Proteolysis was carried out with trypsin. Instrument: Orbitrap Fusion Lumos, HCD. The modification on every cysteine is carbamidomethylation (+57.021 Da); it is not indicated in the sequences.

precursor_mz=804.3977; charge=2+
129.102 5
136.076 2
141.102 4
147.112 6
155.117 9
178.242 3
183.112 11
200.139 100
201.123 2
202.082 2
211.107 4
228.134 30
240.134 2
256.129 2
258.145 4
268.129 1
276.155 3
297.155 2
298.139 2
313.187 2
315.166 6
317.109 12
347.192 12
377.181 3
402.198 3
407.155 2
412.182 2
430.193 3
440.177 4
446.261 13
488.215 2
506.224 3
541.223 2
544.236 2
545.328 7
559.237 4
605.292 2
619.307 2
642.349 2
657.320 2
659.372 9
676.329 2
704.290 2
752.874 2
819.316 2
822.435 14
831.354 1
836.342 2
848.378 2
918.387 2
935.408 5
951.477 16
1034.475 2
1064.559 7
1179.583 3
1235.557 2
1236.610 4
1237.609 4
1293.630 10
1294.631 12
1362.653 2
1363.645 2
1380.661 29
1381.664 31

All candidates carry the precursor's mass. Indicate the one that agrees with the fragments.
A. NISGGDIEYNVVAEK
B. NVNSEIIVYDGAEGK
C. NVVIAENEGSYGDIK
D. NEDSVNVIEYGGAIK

A
The b and y ions that match come to 17 for A, 5 for B, 2 for C and 1 for D.

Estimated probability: 0.99
Fragment assignments: 147.112 y1 +K; 276.155 y2 +E; 347.192 y3 +A; 446.261 y4 +V; 545.328 y5 +V; 659.372 y6 +N; 822.435 y7 +Y; 951.477 y8 +E; 1064.559 y9 +I; 1179.583 y10 +D; 1236.610 y11 +G; 1293.630 y12 +G; 1380.661 y13 +S; 228.134 b2 +NI; 315.166 b3 +S; 544.236 b6 +GGD; 657.320 b7 +I; 129.102 y1-H2O; 258.145 y2-H2O; 642.349 y6-NH3; 1362.653 y13-H2O; 1363.645 y13-NH3; 211.107 b2-NH3; 297.155 b3-H2O; 298.139 b3-NH3; 412.182 b5-NH3; 200.139 a2; 183.112 internal IS-H2O; 201.123 internal IS; 202.082 internal SGG; 313.187 internal NVV; 317.109 internal SGGD; 377.181 internal YNV; 407.155 internal EYN; 506.224 internal EYNV; 136.076 immonium Y; 1237.609 y11 isotope; 1294.631 y12 isotope; 1381.664 y13 isotope